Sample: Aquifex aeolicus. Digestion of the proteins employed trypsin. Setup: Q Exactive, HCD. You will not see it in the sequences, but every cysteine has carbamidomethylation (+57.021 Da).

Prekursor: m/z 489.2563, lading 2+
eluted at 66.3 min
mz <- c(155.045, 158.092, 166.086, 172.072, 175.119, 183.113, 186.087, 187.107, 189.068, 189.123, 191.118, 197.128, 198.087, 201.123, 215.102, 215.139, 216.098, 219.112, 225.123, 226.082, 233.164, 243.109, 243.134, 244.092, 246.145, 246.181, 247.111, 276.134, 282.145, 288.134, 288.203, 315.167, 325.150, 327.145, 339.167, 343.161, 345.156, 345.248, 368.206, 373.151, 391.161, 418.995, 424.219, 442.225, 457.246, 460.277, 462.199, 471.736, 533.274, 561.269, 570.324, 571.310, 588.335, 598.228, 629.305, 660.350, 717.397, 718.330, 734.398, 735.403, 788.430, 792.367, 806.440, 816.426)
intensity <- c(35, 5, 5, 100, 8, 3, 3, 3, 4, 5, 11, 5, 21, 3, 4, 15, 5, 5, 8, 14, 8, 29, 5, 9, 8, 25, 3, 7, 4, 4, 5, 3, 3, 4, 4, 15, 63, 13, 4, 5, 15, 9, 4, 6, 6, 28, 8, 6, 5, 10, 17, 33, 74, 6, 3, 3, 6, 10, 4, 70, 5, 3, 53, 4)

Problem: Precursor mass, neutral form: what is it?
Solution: 976.498 Da, from (m/z − 1.00728) × 2.

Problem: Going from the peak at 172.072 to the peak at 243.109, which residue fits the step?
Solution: Here the gap is 71.037, a match for alanine (A) with its residue mass of 71.037.

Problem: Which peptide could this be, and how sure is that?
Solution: GNAFQDVVK (confident, 99%)

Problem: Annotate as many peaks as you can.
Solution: 155.045 -> b2-17, 158.092 -> NA-28 internal, 172.072 -> b2, 186.087 -> NA internal, 187.107 -> DV-28 internal, 191.118 -> AF-28 internal, 215.102 -> DV internal, 216.098 -> QD-28 internal, 219.112 -> AF internal, 226.082 -> b3-17, 243.109 -> b3, 244.092 -> QD internal, 246.181 -> y2, 276.134 -> FQ internal, 343.161 -> QDV internal, 345.248 -> y3, 368.206 -> y6^2, 373.151 -> b4-17, 391.161 -> FQD internal, 460.277 -> y4, 462.199 -> AFQD internal, 570.324 -> y5-18, 571.310 -> y5-17, 588.335 -> y5, 717.397 -> y6-18, 735.403 -> y6, 788.430 -> y7-18, 806.440 -> y7

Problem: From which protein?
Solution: Bacteriocin (aq_1760, O67639), residues 161 to 169.

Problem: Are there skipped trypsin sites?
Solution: None present.

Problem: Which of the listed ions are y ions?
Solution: y2, y3, y4, y5, y6 and y7.